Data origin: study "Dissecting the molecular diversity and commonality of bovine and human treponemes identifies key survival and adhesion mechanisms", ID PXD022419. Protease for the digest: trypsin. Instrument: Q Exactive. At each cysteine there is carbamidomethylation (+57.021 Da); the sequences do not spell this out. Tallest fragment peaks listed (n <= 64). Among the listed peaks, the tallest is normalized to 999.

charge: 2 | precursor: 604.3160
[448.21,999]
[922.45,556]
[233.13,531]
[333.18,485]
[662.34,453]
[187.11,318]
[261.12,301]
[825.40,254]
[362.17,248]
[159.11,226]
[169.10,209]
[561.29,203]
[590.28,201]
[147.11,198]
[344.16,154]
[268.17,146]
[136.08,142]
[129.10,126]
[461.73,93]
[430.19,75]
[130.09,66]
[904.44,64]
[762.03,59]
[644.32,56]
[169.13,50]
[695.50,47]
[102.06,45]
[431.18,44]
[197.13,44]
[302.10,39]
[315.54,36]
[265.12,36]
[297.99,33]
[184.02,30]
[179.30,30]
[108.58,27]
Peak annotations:
m/z 102.06: Imm-E
m/z 129.10: y1-H2O
m/z 130.09: y1-NH3
m/z 136.08: Imm-Y
m/z 147.11: y1
m/z 159.11: a2
m/z 169.10: b2-H2O
m/z 169.13: int. VP-CO
m/z 187.11: b2
m/z 197.13: int. VP
m/z 233.13: int. PY-CO
m/z 261.12: int. PY
m/z 265.12: int. YT
m/z 268.17: b3-H2O
m/z 302.10: int. N[+0.9840]GE
m/z 333.18: y3
m/z 344.16: int. PYT-H2O
m/z 362.17: int. PYT
m/z 430.19: y4-H2O
m/z 448.21: y4
m/z 461.73: y8^2
m/z 561.29: y5
m/z 590.28: int. PYTLN[+0.9840]
m/z 644.32: y6-H2O
m/z 662.34: y6
m/z 825.40: y7
m/z 904.44: y8-H2O
m/z 922.45: y8
Sequence: VSVPYTLN[+0.9840]GEK
ID confidence: 99%
Alternatives: none close
Calculated monoisotopic mass: 1206.6132 Da
Mass error: +3.5 ppm
Intensity explained: 95%
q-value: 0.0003
Protein: Lipoprotein (HMPREF9195_00857, A0AA87NMN1)
Precursor neutral mass: 1206.617 Da
Residues whose order the peaks leave open: V1-S2, G9-E10